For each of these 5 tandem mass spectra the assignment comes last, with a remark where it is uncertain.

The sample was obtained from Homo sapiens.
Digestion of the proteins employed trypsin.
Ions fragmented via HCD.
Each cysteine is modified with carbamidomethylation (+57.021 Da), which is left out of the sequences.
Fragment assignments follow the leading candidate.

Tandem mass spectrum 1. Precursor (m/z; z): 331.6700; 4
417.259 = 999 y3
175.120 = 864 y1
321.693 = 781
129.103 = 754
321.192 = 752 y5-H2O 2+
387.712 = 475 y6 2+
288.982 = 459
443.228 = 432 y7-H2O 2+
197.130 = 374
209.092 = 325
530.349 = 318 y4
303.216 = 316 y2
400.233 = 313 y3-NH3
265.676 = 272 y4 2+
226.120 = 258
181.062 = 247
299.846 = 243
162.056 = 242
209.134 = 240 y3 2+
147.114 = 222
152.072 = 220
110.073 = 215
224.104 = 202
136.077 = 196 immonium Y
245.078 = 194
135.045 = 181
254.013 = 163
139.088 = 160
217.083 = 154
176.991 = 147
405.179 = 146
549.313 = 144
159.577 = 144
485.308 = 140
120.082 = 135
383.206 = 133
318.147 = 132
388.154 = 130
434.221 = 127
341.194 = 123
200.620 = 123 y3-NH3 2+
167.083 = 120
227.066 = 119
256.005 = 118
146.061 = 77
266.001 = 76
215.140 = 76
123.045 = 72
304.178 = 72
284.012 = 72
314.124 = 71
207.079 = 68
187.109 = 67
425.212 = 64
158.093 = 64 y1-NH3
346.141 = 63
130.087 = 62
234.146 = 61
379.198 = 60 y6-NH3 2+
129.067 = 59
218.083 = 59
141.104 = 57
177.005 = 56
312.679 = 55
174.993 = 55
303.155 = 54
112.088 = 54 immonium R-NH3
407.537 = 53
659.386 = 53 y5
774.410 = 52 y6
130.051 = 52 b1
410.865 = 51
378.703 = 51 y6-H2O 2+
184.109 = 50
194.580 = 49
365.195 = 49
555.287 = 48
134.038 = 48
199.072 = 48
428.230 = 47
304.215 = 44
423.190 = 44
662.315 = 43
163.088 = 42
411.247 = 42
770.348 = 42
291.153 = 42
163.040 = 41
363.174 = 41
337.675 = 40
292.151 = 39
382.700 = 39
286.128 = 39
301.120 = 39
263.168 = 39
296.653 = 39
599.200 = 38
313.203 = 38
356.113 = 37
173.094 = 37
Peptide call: (ac)-SKYEDEINKR
Chance of being right: 0.99

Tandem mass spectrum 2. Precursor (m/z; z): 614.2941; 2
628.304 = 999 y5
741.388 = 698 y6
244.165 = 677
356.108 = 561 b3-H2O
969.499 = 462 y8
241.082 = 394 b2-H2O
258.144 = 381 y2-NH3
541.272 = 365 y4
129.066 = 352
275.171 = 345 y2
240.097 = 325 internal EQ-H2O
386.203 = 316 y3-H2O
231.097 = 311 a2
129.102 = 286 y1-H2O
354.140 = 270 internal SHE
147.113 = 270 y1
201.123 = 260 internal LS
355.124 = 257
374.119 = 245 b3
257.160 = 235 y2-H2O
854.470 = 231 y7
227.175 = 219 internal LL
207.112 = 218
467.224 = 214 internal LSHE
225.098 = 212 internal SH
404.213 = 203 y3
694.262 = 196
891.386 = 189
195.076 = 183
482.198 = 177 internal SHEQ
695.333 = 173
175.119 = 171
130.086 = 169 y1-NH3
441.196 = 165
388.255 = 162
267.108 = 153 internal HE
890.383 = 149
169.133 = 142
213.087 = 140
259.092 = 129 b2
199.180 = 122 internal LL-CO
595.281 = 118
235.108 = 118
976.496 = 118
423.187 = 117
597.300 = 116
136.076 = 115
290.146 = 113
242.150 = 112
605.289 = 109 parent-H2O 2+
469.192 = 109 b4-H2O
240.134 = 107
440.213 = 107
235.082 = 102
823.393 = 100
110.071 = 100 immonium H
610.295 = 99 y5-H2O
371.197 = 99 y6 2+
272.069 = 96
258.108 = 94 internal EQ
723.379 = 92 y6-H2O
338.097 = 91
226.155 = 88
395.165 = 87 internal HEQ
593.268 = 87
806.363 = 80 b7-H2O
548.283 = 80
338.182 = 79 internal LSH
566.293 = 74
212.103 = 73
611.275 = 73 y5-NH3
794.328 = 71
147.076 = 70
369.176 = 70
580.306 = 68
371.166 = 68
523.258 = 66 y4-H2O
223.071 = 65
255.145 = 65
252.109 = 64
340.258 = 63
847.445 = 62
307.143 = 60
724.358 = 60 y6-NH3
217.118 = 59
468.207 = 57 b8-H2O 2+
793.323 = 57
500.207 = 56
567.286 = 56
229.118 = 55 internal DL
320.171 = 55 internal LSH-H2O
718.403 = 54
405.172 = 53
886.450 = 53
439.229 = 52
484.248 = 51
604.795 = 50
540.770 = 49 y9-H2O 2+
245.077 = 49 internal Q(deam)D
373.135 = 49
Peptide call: EQ(deam)DLLSHEQK
Chance of being right: 0.80
Next best: EQDLLSHEQK picked at isotope +1 (confidence 0.20)
Either deamidation, or the instrument picked a heavier isotope.

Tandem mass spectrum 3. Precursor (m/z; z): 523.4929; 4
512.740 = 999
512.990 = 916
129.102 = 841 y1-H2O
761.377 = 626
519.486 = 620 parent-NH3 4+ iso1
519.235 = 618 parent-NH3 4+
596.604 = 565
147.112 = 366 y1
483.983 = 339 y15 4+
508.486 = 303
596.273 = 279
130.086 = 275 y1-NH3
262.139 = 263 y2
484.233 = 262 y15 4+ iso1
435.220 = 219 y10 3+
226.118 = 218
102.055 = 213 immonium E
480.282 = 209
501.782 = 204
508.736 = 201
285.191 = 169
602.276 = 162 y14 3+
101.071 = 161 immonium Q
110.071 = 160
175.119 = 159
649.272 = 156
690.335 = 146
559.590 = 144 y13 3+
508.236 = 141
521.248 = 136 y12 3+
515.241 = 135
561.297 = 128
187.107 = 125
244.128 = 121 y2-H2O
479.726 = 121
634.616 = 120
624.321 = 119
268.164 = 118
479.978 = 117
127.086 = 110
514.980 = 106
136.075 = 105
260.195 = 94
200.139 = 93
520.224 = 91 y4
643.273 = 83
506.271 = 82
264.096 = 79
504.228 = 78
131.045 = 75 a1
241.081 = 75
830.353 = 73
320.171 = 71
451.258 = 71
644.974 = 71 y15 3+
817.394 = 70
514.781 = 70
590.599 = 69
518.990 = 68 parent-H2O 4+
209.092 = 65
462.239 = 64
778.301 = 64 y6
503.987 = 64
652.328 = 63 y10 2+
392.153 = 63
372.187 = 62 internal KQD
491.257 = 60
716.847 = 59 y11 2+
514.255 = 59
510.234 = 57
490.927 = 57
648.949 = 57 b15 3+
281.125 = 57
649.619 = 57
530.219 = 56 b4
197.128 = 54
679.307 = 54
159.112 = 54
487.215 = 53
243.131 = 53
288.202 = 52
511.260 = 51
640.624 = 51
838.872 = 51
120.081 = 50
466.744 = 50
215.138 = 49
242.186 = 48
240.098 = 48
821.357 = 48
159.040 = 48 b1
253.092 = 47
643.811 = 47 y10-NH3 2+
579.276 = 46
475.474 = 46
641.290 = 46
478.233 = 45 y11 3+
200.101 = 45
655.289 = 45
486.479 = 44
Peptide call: (carb)-DKQDEEQRLKEEEEDK
Chance of being right: 0.99

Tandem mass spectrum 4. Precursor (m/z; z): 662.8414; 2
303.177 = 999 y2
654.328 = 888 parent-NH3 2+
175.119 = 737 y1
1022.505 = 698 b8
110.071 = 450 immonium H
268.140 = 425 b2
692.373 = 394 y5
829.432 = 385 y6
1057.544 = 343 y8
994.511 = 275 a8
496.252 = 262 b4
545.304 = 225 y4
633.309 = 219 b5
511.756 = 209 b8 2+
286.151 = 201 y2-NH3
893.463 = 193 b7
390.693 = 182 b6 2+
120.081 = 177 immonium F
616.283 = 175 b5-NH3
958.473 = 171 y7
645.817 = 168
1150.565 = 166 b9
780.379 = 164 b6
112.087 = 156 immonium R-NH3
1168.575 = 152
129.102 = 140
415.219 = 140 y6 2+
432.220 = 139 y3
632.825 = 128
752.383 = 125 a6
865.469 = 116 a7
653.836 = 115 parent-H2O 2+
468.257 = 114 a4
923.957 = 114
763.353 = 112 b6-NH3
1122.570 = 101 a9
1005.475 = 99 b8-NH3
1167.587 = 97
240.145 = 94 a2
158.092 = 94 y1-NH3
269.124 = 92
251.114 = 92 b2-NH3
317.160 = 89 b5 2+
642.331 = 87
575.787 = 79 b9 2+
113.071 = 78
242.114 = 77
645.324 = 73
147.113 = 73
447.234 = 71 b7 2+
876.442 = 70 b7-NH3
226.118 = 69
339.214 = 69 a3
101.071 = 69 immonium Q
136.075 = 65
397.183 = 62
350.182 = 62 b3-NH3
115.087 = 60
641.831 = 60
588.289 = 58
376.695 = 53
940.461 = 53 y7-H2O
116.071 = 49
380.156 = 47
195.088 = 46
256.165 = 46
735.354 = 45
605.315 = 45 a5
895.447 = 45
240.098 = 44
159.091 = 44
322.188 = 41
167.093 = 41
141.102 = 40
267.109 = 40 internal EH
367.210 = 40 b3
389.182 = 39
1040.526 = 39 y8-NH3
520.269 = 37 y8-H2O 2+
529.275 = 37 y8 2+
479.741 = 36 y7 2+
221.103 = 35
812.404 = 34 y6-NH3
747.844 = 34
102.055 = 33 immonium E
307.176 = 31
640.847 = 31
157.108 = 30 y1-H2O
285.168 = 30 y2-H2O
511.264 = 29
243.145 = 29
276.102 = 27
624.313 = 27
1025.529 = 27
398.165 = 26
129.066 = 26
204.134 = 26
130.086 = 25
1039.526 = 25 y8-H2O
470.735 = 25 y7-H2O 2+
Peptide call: (pyro)-QRVEHFLEQR
Chance of being right: 0.99

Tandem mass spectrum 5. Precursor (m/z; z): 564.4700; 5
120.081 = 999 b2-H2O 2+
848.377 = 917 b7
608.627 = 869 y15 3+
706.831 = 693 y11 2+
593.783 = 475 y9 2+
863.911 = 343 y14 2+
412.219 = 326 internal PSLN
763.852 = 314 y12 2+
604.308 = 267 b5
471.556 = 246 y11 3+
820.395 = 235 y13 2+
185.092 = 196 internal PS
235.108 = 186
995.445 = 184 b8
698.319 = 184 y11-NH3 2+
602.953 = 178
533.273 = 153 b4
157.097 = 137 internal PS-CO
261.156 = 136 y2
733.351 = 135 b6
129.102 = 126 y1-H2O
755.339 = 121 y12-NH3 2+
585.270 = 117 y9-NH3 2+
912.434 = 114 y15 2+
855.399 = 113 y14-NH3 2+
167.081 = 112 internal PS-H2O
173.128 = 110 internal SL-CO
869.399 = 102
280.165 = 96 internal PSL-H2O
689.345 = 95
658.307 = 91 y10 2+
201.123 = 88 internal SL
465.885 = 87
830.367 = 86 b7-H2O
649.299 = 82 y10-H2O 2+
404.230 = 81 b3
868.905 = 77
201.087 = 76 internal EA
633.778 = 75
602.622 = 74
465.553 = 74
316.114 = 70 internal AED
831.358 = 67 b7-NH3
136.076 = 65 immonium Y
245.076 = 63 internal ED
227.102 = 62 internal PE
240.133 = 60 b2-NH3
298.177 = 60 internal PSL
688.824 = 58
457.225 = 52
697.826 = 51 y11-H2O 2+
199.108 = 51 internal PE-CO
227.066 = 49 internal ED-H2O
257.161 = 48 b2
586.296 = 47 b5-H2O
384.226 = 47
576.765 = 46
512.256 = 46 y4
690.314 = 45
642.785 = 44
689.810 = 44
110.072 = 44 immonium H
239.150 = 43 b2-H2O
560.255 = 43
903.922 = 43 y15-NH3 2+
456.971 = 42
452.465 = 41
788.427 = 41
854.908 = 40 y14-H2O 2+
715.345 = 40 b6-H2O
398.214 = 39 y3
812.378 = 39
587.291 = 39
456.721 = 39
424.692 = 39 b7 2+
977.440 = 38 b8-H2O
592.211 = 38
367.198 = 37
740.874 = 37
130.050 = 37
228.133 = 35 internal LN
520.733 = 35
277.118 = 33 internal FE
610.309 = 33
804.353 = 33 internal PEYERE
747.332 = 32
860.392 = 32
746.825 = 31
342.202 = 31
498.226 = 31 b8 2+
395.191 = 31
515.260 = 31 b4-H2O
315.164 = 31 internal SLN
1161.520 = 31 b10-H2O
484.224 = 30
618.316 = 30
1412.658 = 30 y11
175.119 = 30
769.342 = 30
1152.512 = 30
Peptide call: KQFEAEDFPSLNPEYEREPNHNK
Chance of being right: 0.99